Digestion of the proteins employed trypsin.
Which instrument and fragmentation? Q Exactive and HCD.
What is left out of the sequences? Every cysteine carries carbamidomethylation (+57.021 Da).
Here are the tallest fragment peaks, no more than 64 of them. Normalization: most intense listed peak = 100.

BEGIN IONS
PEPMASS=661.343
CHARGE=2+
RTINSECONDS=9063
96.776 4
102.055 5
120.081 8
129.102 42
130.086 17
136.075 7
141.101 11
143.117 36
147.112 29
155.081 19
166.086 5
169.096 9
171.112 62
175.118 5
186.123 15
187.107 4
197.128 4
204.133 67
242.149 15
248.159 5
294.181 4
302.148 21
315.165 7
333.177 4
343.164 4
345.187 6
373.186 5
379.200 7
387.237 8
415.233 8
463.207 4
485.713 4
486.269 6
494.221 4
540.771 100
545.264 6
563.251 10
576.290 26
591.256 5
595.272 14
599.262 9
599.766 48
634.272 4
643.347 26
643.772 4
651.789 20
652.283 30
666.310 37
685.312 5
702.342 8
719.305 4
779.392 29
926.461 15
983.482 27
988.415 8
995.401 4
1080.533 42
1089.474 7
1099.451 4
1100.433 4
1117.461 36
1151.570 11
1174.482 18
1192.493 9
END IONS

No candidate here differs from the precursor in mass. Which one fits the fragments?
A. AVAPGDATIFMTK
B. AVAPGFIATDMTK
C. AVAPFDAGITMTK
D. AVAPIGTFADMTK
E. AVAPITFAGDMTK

Result: B, AVAPGFIATDMTK. b and y ions that find a matching peak: 11 for A, 15 for B, 11 for C, 11 for D and 11 for E.

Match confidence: 0.99
Peak labels:
* 540.771 = y10^2
* 171.112 = b2
* 1080.533 = y10
* 129.102 = y1-H2O
* 666.310 = y6
* 143.117 = a2
* 147.112 = y1
* 779.392 = y7
* 983.482 = y9
* 576.290 = y11^2
* 302.148 = internal-PGF
* 155.081 = internal-PG
* 130.086 = y1-NH3
* 926.461 = y8
* 242.149 = b3
* 595.272 = y5
* 141.101 = internal-AP-CO
* 1151.570 = y11
* 169.096 = internal-AP
* 120.081 = immonium F
* 415.233 = internal-PGFI
* 379.200 = y3
* 486.269 = internal-PGFIA
* 248.159 = y2
* 373.186 = internal-APGF
* 494.221 = y4